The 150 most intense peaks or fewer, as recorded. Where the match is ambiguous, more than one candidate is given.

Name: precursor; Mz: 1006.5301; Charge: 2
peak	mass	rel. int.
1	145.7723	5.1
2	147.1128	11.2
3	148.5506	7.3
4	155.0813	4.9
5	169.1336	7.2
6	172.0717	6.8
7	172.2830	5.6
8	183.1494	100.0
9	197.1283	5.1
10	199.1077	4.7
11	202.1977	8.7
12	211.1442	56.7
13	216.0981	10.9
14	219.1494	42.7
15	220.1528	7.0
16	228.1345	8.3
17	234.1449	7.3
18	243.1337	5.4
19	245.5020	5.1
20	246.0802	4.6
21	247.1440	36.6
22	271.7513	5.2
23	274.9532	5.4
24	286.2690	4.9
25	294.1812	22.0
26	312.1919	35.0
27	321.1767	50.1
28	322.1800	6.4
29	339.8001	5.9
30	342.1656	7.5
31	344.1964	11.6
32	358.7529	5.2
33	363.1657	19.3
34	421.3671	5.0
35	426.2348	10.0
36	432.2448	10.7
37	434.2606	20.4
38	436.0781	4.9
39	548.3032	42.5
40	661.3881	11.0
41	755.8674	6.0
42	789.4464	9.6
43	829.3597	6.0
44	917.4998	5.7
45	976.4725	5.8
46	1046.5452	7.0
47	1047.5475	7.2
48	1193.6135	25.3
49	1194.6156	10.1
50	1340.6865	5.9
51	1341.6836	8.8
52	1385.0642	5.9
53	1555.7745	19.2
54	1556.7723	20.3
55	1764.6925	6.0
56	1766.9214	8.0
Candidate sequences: {"VFPITNFFEQQINISSK": "99%"}
Chemical formula: C94H142N22O27; Error: +2.1 ppm; Matched intensity: 57%; Observed mass: 2011.046 Da; Residues whose order the peaks leave open: V1-F2, T5-N6
Peak annotations: 147.1128 -> y(1)+; 219.1494 -> a(2)+; 220.1528 -> a(2)+ M+1; 234.1449 -> y(2)+; 247.1440 -> b(2)+; 294.1812 -> PIT-H2O internal; 312.1919 -> PIT internal; 321.1767 -> y(3)+; 322.1800 -> y(3)+ M+1; 344.1964 -> b(3)+; 363.1657 -> TNF internal; 426.2348 -> PITN internal; 434.2606 -> y(4)+; 548.3032 -> y(5)+; 661.3881 -> y(6)+; 789.4464 -> y(7)+; 917.4998 -> y(8)+; 1046.5452 -> y(9)+; 1047.5475 -> y(9)+ M+1; 1193.6135 -> y(10)+; 1194.6156 -> y(10)+ M+1; 1340.6865 -> y(11)+; 1341.6836 -> y(11)+ M+1; 1555.7745 -> y(13)+; 1556.7723 -> y(13)+ M+1

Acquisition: Enzyme: trypsin. Data were collected on Q Exactive.